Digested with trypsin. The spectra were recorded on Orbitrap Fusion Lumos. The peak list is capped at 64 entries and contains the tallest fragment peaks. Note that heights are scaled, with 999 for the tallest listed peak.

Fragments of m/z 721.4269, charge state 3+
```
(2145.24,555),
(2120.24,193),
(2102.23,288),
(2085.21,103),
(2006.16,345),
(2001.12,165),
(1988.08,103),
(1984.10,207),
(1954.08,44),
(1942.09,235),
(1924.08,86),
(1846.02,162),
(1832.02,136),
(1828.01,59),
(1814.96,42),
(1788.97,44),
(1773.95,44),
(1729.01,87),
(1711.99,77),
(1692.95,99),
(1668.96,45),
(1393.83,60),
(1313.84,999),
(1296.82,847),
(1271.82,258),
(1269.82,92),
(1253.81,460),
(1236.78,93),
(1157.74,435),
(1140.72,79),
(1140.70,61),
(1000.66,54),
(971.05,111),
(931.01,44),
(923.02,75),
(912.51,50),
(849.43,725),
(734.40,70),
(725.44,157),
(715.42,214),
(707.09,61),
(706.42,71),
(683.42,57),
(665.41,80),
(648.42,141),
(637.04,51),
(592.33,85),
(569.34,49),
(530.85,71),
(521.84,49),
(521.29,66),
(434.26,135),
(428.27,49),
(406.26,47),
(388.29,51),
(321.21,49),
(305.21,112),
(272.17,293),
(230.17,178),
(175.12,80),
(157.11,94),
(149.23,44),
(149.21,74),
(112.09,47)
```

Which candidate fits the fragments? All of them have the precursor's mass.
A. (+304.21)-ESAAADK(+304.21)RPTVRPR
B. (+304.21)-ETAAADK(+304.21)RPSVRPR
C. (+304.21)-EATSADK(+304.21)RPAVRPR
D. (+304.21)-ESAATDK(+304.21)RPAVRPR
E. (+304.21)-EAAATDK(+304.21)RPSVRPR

Pick A, (+304.21)-ESAAADK(+304.21)RPTVRPR. b and y ions matched to peaks: 11 for A, 5 for B, 5 for C, 7 for D and 5 for E.

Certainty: 0.99
Fragment matches: imm R-NH3 (112.09) | y1-H2O+ (157.11) | y1+ (175.12) | y2+ (272.17) | tag ion (305.21) | a1+ (406.26) | y3+ (428.27) | b1+ (434.26) | b2+ (521.29) | b3+ (592.33) | y8-H2O++ (648.42) | y9-NH3++ (706.42) | prec-H2O+++ (715.42) | y6+ (725.44) | b5+ (734.40) | b6+ (849.43) | y8-NH3+ (1296.82) | y8+ (1313.84) | y13-NH3+ (1711.99) | y13+ (1729.01)